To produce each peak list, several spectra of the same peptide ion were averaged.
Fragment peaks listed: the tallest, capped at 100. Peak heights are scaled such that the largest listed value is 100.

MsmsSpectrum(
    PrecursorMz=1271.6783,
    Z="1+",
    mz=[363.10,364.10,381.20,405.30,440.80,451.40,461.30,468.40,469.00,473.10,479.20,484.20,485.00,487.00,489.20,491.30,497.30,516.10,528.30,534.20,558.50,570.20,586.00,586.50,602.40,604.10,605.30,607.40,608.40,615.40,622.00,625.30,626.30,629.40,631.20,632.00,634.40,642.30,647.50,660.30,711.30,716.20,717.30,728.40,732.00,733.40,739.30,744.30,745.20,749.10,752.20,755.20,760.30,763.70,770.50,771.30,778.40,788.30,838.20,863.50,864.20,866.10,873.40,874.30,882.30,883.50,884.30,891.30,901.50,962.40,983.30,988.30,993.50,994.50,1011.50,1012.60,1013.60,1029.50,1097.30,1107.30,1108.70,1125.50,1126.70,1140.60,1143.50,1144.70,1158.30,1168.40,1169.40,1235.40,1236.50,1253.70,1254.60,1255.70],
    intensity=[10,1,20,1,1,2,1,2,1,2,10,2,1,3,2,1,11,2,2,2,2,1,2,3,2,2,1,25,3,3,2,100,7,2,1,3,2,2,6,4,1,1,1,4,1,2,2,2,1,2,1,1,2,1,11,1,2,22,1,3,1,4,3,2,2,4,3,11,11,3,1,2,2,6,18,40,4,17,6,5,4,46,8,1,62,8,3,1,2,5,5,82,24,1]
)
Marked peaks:
381.20: y3 +PHK
625.30: y5 +PF
788.30: y6 +Y
901.50: y7 +L
1029.50: y8 +Q
891.30: b7
1125.50: b9 +PH
363.10: y3-H2O
1011.50: y8-H2O
1012.60: y8-NH3
873.40: b7-H2O
1253.70: precursor-H2O
364.10: y3-H2O iso1
626.30: y5 iso1
1013.60: y8-NH3 iso1
1126.70: b9 iso1
Best match: IEQLYPFPHK
Reliability: secure
PTMs: none
Molecular formula: C62H90N14O15
Cleavages seen: 6 of 9
From protein: 2-oxoglutarate dehydrogenase E1 component (sucA, P0AFG3)
Order not fixed by the main ion series: I1-E2, P6-F7, P8-H9

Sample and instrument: Source species: Escherichia coli. Fragmentation was carried out by CID. Fragments were measured at unit resolution, so match them within 0.5 m/z.